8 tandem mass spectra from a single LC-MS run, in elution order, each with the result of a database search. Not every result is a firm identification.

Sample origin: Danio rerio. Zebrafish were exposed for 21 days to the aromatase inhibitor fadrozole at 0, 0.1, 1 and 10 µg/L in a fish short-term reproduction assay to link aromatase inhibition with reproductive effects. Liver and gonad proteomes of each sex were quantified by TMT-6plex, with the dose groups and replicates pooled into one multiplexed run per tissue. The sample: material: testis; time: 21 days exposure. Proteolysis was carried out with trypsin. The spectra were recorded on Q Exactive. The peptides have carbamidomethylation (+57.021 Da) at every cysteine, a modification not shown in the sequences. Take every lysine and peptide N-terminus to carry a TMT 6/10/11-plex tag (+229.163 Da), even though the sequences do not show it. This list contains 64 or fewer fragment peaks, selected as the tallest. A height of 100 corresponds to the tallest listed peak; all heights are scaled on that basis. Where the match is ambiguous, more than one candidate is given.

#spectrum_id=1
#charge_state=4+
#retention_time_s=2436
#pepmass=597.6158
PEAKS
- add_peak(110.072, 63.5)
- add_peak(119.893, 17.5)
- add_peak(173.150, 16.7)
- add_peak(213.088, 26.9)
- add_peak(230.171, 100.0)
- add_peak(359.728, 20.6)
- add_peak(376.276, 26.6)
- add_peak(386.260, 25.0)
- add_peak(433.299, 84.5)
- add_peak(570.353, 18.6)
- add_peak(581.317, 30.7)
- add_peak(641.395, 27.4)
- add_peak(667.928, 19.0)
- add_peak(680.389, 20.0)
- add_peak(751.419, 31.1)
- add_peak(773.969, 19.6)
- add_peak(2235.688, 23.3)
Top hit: SYTVAIIKPDVVAHGK isolated at M+2
Estimated probability: 99%
Intensity explained: 82%; Backbone bonds with an ion: 9 of 15
Peak labels: 110.072: Imm-H, 213.088: internal PD, 230.171: cleaved tag, 376.276: y1, 433.299: y2, 570.353: y3, 581.317: b3, 641.395: y4, 667.928: b8++, 680.389: b4, 751.419: b5, 773.969: b10++

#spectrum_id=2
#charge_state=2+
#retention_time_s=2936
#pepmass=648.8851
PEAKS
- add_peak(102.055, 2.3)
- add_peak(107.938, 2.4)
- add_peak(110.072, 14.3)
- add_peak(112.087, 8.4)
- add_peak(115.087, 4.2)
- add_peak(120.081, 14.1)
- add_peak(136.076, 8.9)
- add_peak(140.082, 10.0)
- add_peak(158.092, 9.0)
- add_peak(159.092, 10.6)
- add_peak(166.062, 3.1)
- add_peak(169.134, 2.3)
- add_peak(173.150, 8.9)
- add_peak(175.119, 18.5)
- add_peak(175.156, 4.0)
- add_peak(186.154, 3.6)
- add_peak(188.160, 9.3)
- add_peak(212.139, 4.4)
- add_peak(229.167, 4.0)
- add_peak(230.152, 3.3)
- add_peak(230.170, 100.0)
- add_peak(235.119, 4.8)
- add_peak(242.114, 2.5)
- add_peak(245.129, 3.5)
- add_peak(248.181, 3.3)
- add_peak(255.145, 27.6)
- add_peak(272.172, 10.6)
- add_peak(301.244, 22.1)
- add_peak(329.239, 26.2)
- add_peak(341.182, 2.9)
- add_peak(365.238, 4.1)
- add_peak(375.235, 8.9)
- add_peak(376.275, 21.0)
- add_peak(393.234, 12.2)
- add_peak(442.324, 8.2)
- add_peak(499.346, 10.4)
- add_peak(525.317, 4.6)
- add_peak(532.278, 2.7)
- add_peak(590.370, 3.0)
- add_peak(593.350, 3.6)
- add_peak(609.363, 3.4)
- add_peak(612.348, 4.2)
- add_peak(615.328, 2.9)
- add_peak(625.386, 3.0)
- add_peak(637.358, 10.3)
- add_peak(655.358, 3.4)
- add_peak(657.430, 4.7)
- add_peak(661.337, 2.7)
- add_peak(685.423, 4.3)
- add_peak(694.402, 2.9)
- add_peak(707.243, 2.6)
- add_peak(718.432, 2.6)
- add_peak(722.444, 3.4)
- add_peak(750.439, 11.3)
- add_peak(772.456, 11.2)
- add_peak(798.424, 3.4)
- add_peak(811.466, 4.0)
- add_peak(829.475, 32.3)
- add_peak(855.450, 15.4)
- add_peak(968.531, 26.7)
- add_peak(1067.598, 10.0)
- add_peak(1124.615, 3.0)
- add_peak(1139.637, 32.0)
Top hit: VLGWSGPVPR
Estimated probability: 99%
Intensity explained: 59%; Backbone bonds with an ion: 8 of 9
Peak labels: 112.087: Imm-R-NH3, 158.092: y1-NH3, 159.092: Imm-W, 175.119: y1, 230.170: cleaved tag, 242.114: internal SGP, 255.145: y2-NH3, 272.172: y2, 301.244: a1, 329.239: b1, 341.182: internal SGPV, 442.324: b2, 499.346: b3, 525.317: y5, 612.348: y6, 657.430: a4, 685.423: b4, 772.456: b5, 798.424: y7, 811.466: b6-H2O, 829.475: b6, 855.450: y8, 968.531: y9

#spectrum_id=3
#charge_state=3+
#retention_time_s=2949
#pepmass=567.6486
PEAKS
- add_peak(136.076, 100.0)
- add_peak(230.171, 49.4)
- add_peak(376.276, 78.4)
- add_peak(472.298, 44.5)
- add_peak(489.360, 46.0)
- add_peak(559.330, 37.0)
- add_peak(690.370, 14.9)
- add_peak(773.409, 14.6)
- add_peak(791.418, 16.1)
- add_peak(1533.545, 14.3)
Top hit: LESMTYEQLK isolated at M+1
Estimated probability: 99%
Intensity explained: 97%; Backbone bonds with an ion: 6 of 9
Peak labels: 136.076: Imm-Y, 230.171: cleaved tag, 376.276: y1, 472.298: b2, 489.360: y2, 559.330: b3, 690.370: b4, 773.409: b5-H2O, 791.418: b5

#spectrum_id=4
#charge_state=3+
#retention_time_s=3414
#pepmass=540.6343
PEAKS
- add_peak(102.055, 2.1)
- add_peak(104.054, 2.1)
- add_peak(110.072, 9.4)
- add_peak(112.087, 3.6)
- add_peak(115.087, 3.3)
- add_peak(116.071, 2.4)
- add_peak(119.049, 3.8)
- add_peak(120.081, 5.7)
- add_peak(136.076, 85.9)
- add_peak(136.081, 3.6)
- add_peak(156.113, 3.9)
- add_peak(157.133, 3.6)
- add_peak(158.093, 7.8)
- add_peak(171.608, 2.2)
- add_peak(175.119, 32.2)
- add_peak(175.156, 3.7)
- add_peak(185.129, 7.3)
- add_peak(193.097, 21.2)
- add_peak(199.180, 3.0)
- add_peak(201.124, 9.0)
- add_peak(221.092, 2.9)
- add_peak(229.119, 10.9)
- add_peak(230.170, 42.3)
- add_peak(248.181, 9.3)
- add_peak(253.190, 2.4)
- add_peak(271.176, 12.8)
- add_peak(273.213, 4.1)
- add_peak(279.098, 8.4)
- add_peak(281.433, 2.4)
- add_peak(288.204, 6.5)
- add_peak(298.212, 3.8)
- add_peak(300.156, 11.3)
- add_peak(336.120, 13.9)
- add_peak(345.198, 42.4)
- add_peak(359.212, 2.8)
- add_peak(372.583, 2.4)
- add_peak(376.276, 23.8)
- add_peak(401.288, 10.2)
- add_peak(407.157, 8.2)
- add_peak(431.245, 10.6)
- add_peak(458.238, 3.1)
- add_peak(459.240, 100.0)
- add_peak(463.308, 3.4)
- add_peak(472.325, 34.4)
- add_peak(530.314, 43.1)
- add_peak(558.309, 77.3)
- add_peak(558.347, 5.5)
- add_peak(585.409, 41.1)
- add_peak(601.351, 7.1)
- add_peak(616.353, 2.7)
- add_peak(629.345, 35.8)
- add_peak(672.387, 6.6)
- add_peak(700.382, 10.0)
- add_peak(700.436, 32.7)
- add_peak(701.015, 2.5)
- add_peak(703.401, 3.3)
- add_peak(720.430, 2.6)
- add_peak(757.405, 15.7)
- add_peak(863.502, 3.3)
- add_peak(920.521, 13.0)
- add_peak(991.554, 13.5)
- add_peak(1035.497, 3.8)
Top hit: N(deam)NVAAGYDIALLR
Estimated probability: 95%
Intensity explained: 87%; Backbone bonds with an ion: 12 of 12; Protein match: pancreatic elastase (cela1.6, Q6AZC0)
Peak labels: 112.087: Imm-R-NH3, 136.076: Imm-Y, 157.133: internal IA-CO, 158.093: y1-NH3, 175.119: y1, 185.129: internal IA, 193.097: internal GY-CO, 201.124: internal DI-CO, 221.092: internal GY, 229.119: internal DI, 230.170: cleaved tag, 271.176: y2-NH3, 279.098: internal YD, 288.204: y2, 298.212: internal IAL, 300.156: internal DIA, 336.120: internal GYD, 345.198: b1, 401.288: y3, 407.157: internal AGYD, 431.245: a2, 459.240: b2, 472.325: y4, 530.314: a3, 558.309: b3, 585.409: y5, 601.351: a4, 629.345: b4, 672.387: a5, 700.382: b5, 700.436: y6, 757.405: b6, 863.502: y7, 920.521: y8, 991.554: y9, 1035.497: b8

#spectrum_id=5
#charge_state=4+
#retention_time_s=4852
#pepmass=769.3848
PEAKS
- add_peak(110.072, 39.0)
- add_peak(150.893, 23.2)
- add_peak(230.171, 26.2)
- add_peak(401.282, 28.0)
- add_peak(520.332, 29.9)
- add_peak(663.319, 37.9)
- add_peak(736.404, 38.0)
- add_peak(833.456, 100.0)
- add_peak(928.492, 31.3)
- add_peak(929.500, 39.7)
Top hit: QGDVAIDHMEFLDCALPVPSESGK isolated at M+1
Estimated probability: 60%
Runners-up: other 40%
Peak labels: 110.072: Imm-H, 230.171: cleaved tag, 520.332: y3, 663.319: b10++, 736.404: y5, 833.456: y6, 928.492: b7, 929.500: b7 isotope

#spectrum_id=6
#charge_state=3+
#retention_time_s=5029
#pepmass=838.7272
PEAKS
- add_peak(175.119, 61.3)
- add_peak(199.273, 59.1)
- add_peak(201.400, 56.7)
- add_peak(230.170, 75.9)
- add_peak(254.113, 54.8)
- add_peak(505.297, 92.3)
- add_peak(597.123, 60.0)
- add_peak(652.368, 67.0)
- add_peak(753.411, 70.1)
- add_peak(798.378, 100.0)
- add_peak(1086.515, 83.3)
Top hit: QFFTMSDPSSTGSLPYESFR isolated at M+1
Estimated probability: 90%
Intensity explained: 70%; Backbone bonds with an ion: 6 of 19; Protein match: EF-hand domain-containing family member C2 (efhc2, Q32TF8)
Peak labels: 175.119: y1, 230.170: cleaved tag, 505.297: b2, 652.368: b3, 753.411: b4, 798.378: y6, 1086.515: b7

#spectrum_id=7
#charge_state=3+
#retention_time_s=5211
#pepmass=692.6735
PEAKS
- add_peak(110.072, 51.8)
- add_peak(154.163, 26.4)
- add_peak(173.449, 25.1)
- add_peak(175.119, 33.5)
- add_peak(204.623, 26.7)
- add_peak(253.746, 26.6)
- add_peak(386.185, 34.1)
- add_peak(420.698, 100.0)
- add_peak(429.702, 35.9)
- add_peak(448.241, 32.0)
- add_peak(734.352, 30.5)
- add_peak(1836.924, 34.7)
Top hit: MSHADSALLADIMDEAR isolated at M+1
Estimated probability: 90%
Intensity explained: 69%; Backbone bonds with an ion: 5 of 16
Peak labels: 110.072: Imm-H, 175.119: y1, 386.185: b5++, 420.698: b6-H2O++, 429.702: b6++, 448.241: b2, 734.352: y6

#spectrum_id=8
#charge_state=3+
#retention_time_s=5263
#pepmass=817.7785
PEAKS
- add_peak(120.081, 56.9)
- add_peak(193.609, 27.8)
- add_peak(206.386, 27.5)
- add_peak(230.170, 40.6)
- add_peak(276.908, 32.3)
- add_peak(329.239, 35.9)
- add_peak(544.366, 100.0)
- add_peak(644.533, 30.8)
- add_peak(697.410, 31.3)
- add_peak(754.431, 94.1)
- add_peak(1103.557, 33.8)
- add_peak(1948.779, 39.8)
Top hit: VAPAEGFSDLAGQVFTSPAK isolated at M+1
Estimated probability: 90%
Intensity explained: 71%; Backbone bonds with an ion: 5 of 19; Protein match: Golgi apparatus protein 1 (glg1a, A0A8M1PU45)
Peak labels: 120.081: Imm-F, 230.170: cleaved tag, 329.239: b1, 544.366: y3, 697.410: b5, 754.431: b6, 1103.557: b9